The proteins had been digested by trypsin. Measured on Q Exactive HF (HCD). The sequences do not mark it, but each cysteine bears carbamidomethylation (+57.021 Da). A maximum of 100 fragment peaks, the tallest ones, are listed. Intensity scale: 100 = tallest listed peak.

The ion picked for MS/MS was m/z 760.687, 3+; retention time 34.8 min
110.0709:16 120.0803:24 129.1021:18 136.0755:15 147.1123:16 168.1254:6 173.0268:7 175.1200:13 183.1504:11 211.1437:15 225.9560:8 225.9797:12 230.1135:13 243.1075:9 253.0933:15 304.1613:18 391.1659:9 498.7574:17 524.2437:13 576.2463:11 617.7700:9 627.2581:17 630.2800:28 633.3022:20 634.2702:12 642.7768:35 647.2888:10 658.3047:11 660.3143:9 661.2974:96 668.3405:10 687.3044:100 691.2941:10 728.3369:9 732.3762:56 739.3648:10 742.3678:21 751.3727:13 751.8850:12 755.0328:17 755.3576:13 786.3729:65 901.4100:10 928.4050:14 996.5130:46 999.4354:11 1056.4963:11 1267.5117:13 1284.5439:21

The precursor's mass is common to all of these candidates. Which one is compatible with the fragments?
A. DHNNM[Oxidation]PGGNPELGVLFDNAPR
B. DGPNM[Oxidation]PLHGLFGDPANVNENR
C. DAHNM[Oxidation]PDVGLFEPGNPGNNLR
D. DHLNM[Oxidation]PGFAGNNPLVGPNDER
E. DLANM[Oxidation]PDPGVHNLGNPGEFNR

Option D.

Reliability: 99%
Fragment matches:
* 687.3044 = y6
* 786.3729 = y7
* 996.5130 = y9
* 642.7768 = b12^2
* 630.2800 = y5
* 120.0803 = imm(F)
* 1284.5439 = b12
* 304.1613 = y2
* 498.7574 = y9^2
* 627.2581 = b5
* 110.0709 = imm(H)
* 253.0933 = b2
* 211.1437 = internal PL
* 928.4050 = b8
* 1267.5117 = b12-NH3
* 175.1200 = y1
* 634.2702 = b12-NH3^2
* 999.4354 = b9
* 183.1504 = internal PL-CO
* 691.2941 = b13^2
* 243.1075 = internal AGN
* 391.1659 = b7^2
* 660.3143 = b6-CH4SO